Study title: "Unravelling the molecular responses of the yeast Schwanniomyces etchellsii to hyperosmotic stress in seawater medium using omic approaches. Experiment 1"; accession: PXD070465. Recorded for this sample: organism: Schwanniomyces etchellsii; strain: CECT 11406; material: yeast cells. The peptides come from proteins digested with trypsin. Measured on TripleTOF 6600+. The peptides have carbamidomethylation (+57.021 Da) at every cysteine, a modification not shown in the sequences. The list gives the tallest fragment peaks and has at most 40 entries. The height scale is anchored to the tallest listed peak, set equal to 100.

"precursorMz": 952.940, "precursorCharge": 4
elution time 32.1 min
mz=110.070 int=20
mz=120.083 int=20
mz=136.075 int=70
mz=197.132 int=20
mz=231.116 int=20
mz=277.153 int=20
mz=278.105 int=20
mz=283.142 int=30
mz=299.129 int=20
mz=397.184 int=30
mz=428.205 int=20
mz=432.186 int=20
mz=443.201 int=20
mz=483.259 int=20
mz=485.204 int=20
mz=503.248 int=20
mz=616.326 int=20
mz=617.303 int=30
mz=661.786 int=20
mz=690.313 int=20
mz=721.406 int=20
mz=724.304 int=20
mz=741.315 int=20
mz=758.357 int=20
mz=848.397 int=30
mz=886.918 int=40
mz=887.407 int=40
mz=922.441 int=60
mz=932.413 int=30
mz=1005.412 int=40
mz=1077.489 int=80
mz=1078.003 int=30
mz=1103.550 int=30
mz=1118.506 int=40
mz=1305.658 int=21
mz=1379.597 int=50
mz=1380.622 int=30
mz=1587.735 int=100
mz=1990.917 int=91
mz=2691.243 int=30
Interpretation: MVLSGEGSDEIFGGYLYFANAPNASDFHQECVKR (90%)
PTMs: only the fixed ones; Theoretical neutral mass: 3807.7297 Da; Share of listed intensity explained: 62%; Backbone bonds with an ion: 11 of 33; Measured neutral mass: 3807.731 Da; Residues whose order the peaks leave open: M1-V2, L3-E6, G7-E10, F12-G14, Y15-L16, N20-A21, P22-D26, F27-R34
Explained peaks: 1103.550 y8; 1587.735 y13; 886.918 y15(2+); 922.441 y16(2+); 1990.917 y17; 1077.489 y18(2+); 2691.243 y23; 231.116 b2; 617.303 b6; 1005.412 b10; 1118.506 b11; 1379.597 b14; 277.153 internal YL; 283.142 internal NAP; 397.184 internal NAPN; 110.070 imm(H); 120.083 imm(F); 136.075 imm(Y)